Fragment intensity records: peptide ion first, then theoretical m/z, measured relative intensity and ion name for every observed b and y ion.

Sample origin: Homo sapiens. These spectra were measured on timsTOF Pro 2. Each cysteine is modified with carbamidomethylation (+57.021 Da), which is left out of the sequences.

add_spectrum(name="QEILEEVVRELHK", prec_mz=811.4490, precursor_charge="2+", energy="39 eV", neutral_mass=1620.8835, mz_values=np.array([258.108,371.193,613.319,682.399,742.362,781.468,880.536,940.499,1009.579,1096.600,1138.621,1225.642,1251.706,1338.726,1475.785]), intensity_values=np.array([0.386,0.673,0.529,0.405,0.843,0.484,0.431,0.503,0.379,1.000,0.641,0.177,0.876,0.503,0.301]), ion=["b2","b3","b5","y5","b6","y6","y7","b8","y8","b9","y9","b10","y10","b11","b12"])

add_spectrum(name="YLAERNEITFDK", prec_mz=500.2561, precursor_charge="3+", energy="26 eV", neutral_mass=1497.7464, mz_values=np.array([262.140,277.155,409.208,510.256,576.288,611.807,623.340,668.349,876.421,989.505,1090.553]), intensity_values=np.array([0.190,0.255,0.299,0.166,0.456,1.000,0.178,0.253,0.238,0.053,0.040]), ion=["y2","b2","y3","y4","y9 2+","y10 2+","y5","y11 2+","b7","b8","b9"])

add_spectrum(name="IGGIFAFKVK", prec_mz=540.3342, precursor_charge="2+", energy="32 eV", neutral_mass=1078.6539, mz_values=np.array([228.134,246.181,341.218,374.276,521.345,592.382,706.392,739.450,834.487,852.534,909.556,933.556,966.577]), intensity_values=np.array([0.406,0.360,0.289,0.409,0.253,0.638,0.123,0.869,0.232,0.185,0.441,0.120,1.000]), ion=["b3","y2","b4","y3","y4","y5","b7","y6","b8","y7","y8","b9","y9"])

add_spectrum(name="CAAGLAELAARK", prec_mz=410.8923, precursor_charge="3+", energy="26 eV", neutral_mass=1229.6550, mz_values=np.array([303.112,303.214,360.134,374.251,445.288,464.782,473.218,500.301,535.819,544.255,558.372,687.415,758.452,871.536,928.557]), intensity_values=np.array([0.320,0.325,0.305,0.308,1.000,0.240,0.261,0.411,0.499,0.293,0.264,0.833,0.158,0.155,0.141]), ion=["b3","y2","b4","y3","y4","y9 2+","b5","y10 2+","y11 2+","b6","y5","y6","y7","y8","y9"])

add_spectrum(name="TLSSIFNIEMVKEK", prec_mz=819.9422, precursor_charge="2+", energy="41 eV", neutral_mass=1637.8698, mz_values=np.array([215.139,276.155,302.171,389.203,404.250,502.287,503.319,634.359,649.356,763.398,763.402,876.483,876.486,990.529,1005.525,1137.597,1235.634,1250.681,1337.713,1424.745]), intensity_values=np.array([0.934,0.817,0.562,0.759,1.000,0.686,0.628,0.628,0.569,0.679,0.876,0.657,0.817,0.401,0.328,0.825,0.453,0.781,0.212,0.328]), ion=["b2","y2","b3","b4","y3","b5","y4","y5","b6","b7","y6","b8","y7","y8","b9","y9","b11","y10","y11","y12"])

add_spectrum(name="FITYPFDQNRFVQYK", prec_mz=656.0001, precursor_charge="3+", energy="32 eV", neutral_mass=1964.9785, mz_values=np.array([261.160,310.176,362.207,438.235,537.303,541.791,599.304,622.324,672.838,684.372,721.365,802.896,840.473,853.420,909.962,910.444,1082.574,1197.601,1344.670,1441.722]), intensity_values=np.array([0.285,0.325,0.325,0.458,0.072,0.278,0.426,0.372,0.361,0.249,0.455,0.592,0.448,1.000,0.473,0.065,0.155,0.249,0.213,0.365]), ion=["b2","y2","b3","y3","y4","y8 2+","y9 2+","b5","y10 2+","y5","y11 2+","y12 2+","y6","y13 2+","y14 2+","b14 2+","y8","y9","y10","y11"])

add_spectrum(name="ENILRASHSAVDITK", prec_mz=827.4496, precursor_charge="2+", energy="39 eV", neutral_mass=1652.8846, mz_values=np.array([248.160,357.177,361.245,476.271,575.340,733.409,784.431,921.490,1293.655]), intensity_values=np.array([0.536,1.000,0.520,0.842,0.795,0.433,0.425,0.567,0.465]), ion=["y2","b3","y3","y4","y5","y7","b7","b8","b12"])

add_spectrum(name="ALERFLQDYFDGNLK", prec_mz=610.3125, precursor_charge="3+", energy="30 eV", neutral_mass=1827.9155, mz_values=np.array([260.197,309.174,314.171,347.182,365.716,374.240,428.714,429.745,431.261,470.272,486.227,487.259,546.288,550.256,568.790,606.798,617.341,642.325,693.357,699.838,728.349,730.425,758.383,822.904,841.912,856.420,858.483,879.446,971.447,973.510,1099.505,1136.573,1212.589,1359.658,1569.733]), intensity_values=np.array([0.069,0.040,0.046,0.097,0.087,0.074,0.088,0.123,0.092,0.109,0.063,0.447,0.769,0.138,0.058,0.041,0.246,0.061,1.000,0.022,0.020,0.723,0.206,0.503,0.048,0.229,0.166,0.122,0.462,0.455,0.168,0.154,0.023,0.032,0.005]), ion=["y2","b5 2+","b3","y6 2+","b6 2+","y3","y7 2+","b7 2+","y4","b4","y8 2+","b8 2+","y5","y9 2+","b9 2+","y10 2+","b5","b10 2+","y6","b11 2+","b12 2+","b6","y12 2+","y13 2+","b14 2+","y7","b7","y14 2+","y8","b8","y9","b9","y10","y11","b13"])

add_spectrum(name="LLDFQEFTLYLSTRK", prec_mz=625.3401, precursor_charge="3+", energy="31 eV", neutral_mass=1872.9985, mz_values=np.array([227.175,342.202,440.766,491.290,491.294,564.824,604.378,629.346,693.375,766.909,767.441,824.422,880.525,880.965,981.573,994.488,1128.641,1257.684,1270.635]), intensity_values=np.array([0.280,0.464,0.360,0.192,0.391,0.318,0.437,0.276,0.372,0.537,0.552,1.000,0.287,0.625,0.230,0.192,0.494,0.295,0.494]), ion=["b2","b3","y7 2+","y8 2+","y4","y9 2+","y5","y10 2+","y11 2+","y12 2+","y6","y13 2+","y7","y14 2+","y8","b8","y9","y10","b10"])